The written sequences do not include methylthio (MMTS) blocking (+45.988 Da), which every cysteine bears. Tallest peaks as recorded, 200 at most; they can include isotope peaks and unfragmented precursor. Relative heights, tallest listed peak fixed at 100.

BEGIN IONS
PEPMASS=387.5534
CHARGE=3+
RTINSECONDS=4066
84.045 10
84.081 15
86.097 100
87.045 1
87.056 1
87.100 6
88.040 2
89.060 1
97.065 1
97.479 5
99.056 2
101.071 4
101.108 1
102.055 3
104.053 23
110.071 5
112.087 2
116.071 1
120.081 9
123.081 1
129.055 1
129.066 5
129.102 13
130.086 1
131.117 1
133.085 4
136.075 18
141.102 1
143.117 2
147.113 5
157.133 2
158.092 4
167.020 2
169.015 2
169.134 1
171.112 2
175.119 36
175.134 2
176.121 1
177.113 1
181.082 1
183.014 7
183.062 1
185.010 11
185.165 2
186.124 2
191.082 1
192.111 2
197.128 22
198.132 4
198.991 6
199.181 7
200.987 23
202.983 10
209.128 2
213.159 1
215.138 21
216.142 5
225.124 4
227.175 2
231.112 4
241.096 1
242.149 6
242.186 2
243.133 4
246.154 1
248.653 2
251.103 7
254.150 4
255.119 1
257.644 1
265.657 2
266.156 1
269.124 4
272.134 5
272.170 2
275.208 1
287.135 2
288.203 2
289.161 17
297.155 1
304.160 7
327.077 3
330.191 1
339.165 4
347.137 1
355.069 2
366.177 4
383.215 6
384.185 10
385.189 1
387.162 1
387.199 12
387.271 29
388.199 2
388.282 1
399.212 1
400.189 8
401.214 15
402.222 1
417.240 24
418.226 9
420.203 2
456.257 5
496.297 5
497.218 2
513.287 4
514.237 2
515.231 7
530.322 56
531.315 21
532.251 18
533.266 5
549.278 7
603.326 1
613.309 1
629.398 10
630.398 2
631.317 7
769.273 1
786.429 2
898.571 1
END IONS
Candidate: KGSQMVLLER (99%)
Molecular formula: C49H89N15O15S | Explained intensity: 52% | Backbone bonds with an ion: 7 of 9 | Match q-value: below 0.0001 | Precursor neutral mass: 1159.638 Da | Residues whose order the peaks leave open: K1-G2, S3-Q4
Peaks accounted for: 84.045 (imm(E-H2O)) | 84.081 (imm(K-NH3)) | 86.097 (imm(L/I)) | 87.100 (imm(L/I) isotope) | 101.071 (imm(Q)) | 101.108 (a1) | 102.055 (imm(E)) | 104.053 (imm(M)) | 112.087 (imm(R-NH3)) | 158.092 (y1-NH3) | 175.119 (y1) | 176.121 (y1 isotope) | 185.165 (VL-CO internal) | 186.124 (b2) | 199.181 (LL-CO internal) | 209.128 (y3 2+) | 213.159 (VL internal) | 215.138 (LE-CO internal) | 216.142 (LE-CO internal isotope) | 225.124 (LE-H2O internal) | 227.175 (LL internal) | 243.133 (LE internal) | 287.135 (y2-NH3) | 304.160 (y2) | 347.137 (SQM internal) | 384.185 (b4-NH3) | 385.189 (b4-NH3 isotope) | 401.214 (b4) | 417.240 (y3) | 514.237 (b5-H2O) | 515.231 (b5-NH3) | 530.322 (y4) | 532.251 (b5) | 603.326 (a6) | 613.309 (b6-H2O) | 629.398 (y5) | 630.398 (y5 isotope) | 631.317 (b6)

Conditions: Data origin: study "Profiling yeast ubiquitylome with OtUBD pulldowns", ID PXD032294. Sample origin: Saccharomyces cerevisiae. The sample: material: whole cell lysate, affinity pulldown eluate; medium: YPD; time: mid-exponential phase. Proteins were subjected to digestion with trypsin. Spectrometer: Q Exactive.